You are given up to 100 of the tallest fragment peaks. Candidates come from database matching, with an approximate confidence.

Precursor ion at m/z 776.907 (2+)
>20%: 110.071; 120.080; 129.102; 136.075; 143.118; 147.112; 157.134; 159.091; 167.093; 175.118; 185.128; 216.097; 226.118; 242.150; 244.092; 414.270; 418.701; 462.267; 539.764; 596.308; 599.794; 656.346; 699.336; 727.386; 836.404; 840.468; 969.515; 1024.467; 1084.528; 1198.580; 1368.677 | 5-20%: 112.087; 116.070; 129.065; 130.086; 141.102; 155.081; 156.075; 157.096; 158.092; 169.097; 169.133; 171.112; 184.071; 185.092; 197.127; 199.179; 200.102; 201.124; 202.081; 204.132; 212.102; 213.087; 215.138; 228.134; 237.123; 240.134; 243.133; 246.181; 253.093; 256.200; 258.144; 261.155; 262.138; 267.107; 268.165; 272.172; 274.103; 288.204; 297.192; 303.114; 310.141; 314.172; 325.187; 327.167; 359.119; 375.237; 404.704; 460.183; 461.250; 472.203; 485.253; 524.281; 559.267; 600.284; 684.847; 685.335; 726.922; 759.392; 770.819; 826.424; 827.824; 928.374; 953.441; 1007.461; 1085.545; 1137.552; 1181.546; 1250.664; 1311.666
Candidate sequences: {"ALGLNDELAH[+57.0215]SSIR": "moderate"}
Assignments: 110.071 = imm. H; 175.118 = y1; 727.386 = y6; 242.150 = b3; 157.134 = a2; 462.267 = y4; 185.128 = b2; 656.346 = y5; 840.468 = y7; 1198.580 = y10; 969.515 = y8; 1084.528 = y9; 1368.677 = y12; 599.794 = y10++; 684.847 = y12++; 375.237 = y3; 1311.666 = y11; 1181.546 = y10-NH3; 359.119 = internal NDE; 485.253 = y8++; 314.172 = internal ELA; 288.204 = y2; 826.424 = b8; 472.203 = internal LNDE; 112.087 = imm. R-NH3; 158.092 = y1-NH3

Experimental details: Sample from Escherichia coli. enzyme=trypsin. The mass spectrometer used was Q Exactive, with HCD as the fragmentation method.